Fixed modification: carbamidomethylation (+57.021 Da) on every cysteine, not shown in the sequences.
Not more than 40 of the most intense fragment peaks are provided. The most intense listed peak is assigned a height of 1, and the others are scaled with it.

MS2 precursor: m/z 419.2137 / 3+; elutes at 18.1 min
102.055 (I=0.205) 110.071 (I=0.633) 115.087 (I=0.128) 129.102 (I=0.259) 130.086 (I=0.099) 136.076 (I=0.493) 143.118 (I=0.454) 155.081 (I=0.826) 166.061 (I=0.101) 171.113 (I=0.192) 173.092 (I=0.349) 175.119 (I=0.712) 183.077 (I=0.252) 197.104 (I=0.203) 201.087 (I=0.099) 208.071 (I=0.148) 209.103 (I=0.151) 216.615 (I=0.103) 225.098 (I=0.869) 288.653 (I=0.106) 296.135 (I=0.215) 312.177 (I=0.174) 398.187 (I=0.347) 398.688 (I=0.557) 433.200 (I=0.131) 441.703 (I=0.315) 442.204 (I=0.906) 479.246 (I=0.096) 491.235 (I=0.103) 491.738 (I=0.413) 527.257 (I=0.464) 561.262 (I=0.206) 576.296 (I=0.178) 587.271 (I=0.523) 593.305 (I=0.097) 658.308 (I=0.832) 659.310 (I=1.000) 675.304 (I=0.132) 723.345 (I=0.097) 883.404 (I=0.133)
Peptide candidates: {"LHSSPASPSSASK": "highly likely, 90%"}
PTMs: none | Calculated mass: 1254.6204 Da | Intensity explained: 11% | Bond coverage: 3 of 12 | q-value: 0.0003 | Order not fixed by the main ion series: L1-A6, S9-K13
Assignments:
mz,ion
110.071,immonium H
129.102,y(1)-H2O
130.086,y(1)-NH3
288.653,y(6)^2
479.246,y(5)
576.296,y(6)
593.305,b(6)

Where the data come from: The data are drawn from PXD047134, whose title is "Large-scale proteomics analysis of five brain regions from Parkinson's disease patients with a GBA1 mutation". The sample was sourced from Homo sapiens. Conditions of this sample: material: brain tissue; clinical group: idiopathic Parkinson's disease. Proteolysis: trypsin. Spectra from Q Exactive HF, fragmentation method HCD.